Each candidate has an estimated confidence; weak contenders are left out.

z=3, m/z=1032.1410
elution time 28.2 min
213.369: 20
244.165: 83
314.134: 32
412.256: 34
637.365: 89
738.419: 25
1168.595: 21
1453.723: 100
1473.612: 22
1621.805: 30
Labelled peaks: [(1453.723, "y15"), (637.365, "y6"), (244.165, "y2"), (412.256, "y4"), (314.134, "b3"), (1621.805, "y17"), (738.419, "y7"), (1168.595, "y12")]
Likeliest peptide: PESPADETESNTGGTPAPSTGSGTQTPQPAPK - strong
Formula: C127H200N36O54 | Precursor mass error: +0.0 ppm | Share of listed intensity explained: 91% | Cleavages seen: 8 of 31 | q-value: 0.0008 | Termini: one end was not made by the enzyme

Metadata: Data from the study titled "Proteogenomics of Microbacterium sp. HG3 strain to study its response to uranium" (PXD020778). The sample was prepared from Microbacterium sp. Conditions of this sample: strain: HG3. The peptides result from digestion with trypsin. The mass spectrometer was Q Exactive HF.